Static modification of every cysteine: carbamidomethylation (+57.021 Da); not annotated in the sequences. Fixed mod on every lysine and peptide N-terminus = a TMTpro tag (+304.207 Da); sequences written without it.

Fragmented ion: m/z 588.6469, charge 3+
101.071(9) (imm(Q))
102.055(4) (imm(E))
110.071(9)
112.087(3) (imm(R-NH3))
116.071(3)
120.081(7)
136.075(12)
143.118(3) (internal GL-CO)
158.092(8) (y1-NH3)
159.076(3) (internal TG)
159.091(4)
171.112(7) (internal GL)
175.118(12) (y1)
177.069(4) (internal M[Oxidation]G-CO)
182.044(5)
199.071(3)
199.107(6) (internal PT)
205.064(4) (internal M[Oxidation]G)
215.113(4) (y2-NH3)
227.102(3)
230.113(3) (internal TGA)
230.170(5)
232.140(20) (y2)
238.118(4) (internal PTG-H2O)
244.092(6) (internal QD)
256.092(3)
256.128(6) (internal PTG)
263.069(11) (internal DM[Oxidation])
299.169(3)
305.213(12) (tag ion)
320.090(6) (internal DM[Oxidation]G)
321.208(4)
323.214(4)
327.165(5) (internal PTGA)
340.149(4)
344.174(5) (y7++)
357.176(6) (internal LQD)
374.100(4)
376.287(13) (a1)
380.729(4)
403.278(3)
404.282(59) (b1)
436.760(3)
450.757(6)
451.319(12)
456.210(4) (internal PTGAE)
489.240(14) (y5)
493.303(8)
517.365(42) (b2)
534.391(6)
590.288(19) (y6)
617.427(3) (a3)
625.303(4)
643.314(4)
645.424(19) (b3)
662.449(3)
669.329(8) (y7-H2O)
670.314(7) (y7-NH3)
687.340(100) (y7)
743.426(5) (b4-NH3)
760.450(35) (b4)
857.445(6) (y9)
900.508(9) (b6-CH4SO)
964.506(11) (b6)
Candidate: VLQDM[Oxidation]GLPTGAEGR
Posterior probability: 0.99
Elemental formula: C68[13C]7H127N19[15N]2O25S
Mass error: -1.1 ppm
Intensity explained: 80%
Protein's organism: Homo sapiens
Neutral mass: 1762.919 Da

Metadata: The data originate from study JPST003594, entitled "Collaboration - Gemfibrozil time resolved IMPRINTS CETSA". The origin of the sample is Homo sapiens. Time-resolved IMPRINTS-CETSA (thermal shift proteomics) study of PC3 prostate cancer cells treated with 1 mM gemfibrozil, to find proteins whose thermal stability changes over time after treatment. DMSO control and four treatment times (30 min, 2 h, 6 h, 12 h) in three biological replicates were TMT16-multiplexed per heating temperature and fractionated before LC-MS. Enzyme used for proteolysis: trypsin. These are HCD spectra acquired on Q Exactive.